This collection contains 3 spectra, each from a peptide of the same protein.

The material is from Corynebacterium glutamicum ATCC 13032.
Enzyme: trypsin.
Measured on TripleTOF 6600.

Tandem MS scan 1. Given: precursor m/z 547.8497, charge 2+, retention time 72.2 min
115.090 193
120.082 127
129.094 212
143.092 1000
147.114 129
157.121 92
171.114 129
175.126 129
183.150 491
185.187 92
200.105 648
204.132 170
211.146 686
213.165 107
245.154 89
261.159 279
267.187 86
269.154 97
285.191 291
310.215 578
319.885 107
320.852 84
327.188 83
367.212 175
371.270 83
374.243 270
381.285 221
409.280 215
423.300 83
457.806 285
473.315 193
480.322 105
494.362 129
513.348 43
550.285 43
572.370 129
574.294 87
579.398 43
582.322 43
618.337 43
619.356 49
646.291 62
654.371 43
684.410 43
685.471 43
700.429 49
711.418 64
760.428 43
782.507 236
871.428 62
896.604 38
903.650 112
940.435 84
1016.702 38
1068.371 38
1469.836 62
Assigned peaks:
y1 +K: 147.114
y2 +G: 204.132
y3 +G: 261.159
y4 +L: 374.243
y5 +V: 473.315
y6 +V: 572.370
y7 +L: 685.471
y8 +P: 782.507
b3 +AAG: 200.105
a2: 115.090
internal PLV: 310.215
internal IPLV: 423.300
Suggested sequence: AAGIPLVVLGGK, 99%

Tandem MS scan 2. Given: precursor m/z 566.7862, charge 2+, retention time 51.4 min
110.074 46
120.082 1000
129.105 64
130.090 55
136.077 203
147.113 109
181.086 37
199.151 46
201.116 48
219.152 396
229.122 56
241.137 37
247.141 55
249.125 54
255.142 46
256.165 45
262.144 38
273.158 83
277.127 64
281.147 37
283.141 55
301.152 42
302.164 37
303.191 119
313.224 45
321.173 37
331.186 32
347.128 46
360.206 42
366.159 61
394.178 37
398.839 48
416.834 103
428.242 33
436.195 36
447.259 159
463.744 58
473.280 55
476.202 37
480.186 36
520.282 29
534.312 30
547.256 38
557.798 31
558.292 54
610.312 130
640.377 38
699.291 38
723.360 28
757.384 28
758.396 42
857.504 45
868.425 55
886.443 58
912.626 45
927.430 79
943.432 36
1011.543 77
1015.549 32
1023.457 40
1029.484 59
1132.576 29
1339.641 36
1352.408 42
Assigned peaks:
y1 +K: 147.113
y5: 447.259
y6 +Y: 610.312
y7 +F: 757.384
y8 +E: 886.443
b2 +FV: 247.141
y8-H2O: 868.425
a2: 219.152
internal GSGV: 301.152
immonium F: 120.082
immonium Y: 136.077
Suggested sequence: FVEFYGSGVK, 99%

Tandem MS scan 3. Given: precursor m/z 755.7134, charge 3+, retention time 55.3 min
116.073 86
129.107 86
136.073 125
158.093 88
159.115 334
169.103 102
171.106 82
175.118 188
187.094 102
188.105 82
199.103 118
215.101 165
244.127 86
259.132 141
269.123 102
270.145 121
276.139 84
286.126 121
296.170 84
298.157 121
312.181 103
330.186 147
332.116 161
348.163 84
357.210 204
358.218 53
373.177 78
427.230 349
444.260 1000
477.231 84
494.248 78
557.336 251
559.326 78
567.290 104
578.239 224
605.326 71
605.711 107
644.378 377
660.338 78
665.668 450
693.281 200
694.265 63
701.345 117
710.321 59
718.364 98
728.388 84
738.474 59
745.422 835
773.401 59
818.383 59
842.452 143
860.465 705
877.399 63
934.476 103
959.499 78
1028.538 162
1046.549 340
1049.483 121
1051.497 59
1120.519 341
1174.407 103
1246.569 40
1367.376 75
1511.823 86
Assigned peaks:
y1 +R: 175.118
y4 +PAT: 444.260
y5 +I: 557.336
y6 +S: 644.378
y7 +T: 745.422
y9 +VD: 959.499
y10 +S: 1046.549
b2 +KD: 244.127
b3 +L: 357.210
b6 +PTY: 718.364
b9 +TDD: 1049.483
b10 +A: 1120.519
y1-NH3: 158.093
y4-NH3: 427.230
y7-NH3: 728.388
y8-H2O: 842.452
y10-H2O: 1028.538
b6-NH3: 701.345
internal VD: 215.101
internal PAT: 270.145
Suggested sequence: KDLPTYTDDAVSVDTSIPATR, 99%

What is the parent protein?
Aconitate hydratase A (acn, Q8NQ98).

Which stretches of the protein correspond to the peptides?
FVEFYGSGVK (277-286), KDLPTYTDDAVSVDTSIPATR (389-409), AAGIPLVVLGGK (801-812).

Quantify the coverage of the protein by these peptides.
43 of its 939 residues (5%).